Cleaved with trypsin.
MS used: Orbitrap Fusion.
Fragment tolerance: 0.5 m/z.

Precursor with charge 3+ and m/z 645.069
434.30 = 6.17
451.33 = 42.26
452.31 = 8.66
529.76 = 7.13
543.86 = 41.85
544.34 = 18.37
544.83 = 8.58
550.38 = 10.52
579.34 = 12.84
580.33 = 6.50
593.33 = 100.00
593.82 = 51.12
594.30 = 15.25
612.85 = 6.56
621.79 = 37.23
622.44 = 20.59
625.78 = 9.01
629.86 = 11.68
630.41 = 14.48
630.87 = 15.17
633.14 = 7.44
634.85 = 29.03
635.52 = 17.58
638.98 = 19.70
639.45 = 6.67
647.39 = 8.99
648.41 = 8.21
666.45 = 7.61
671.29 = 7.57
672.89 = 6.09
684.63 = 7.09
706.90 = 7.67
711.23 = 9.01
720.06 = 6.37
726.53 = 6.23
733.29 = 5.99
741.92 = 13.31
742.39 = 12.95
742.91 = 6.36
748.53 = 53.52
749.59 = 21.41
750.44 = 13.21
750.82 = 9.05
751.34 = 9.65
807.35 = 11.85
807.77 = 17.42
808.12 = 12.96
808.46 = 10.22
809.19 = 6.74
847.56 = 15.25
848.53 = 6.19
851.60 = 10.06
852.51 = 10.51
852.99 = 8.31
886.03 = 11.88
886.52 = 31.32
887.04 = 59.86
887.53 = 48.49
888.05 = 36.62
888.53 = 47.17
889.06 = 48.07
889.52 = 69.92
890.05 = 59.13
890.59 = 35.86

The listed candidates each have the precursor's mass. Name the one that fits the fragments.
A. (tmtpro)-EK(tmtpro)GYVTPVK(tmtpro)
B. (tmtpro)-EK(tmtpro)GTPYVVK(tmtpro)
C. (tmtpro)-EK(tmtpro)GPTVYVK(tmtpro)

Candidate A, (tmtpro)-EK(tmtpro)GYVTPVK(tmtpro). Matched b and y ions: 10 for A, 5 for B and 5 for C.

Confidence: 99%
Peak identities: [(593.33, "b5++"), (748.53, "y4"), (451.33, "y1"), (543.86, "b4++"), (749.59, "y4 isotope"), (847.56, "y5"), (630.41, "y3-NH3"), (550.38, "y2"), (647.39, "y3"), (452.31, "y1 isotope")]